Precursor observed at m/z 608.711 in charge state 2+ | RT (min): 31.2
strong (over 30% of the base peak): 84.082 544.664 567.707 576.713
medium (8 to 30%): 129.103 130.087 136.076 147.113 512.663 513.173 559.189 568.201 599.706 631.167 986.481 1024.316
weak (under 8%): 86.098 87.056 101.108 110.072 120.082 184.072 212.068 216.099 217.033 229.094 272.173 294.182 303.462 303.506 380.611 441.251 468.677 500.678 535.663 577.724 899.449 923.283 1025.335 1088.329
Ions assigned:
84.082 → imm. K-NH3
87.056 → imm. N
101.108 → imm. K
120.082 → imm. F
129.103 → y1-H2O
130.087 → y1-NH3
136.076 → imm. Y
147.113 → y1
468.677 → y7-CH4SO++
500.678 → y7++
576.713 → precursor-CH4SO++
599.706 → precursor-H2O++
631.167 → b5
923.283 → b7
Peptide call: SENFDEYM[Oxidation]K and a calcium ion in place of two protons (+37.947 Da), position not fixed by the fragments (40%)

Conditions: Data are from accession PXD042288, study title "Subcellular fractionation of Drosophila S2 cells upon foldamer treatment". The sample originates from Drosophila melanogaster. Cells were separated with a subcellular protein fractionation kit with an adapted MNase step, then digested by iST with SP3. Peptides were run on nanoLC C18 with a 50-min gradient and DDA on a Q Exactive HF or Orbitrap Exploris 480. Experimental condition: material: cultured cells; medium: Schneider's Drosophila medium; time: 48 h. Digestion enzyme: trypsin. Instrument = Q Exactive HF; fragmentation = HCD.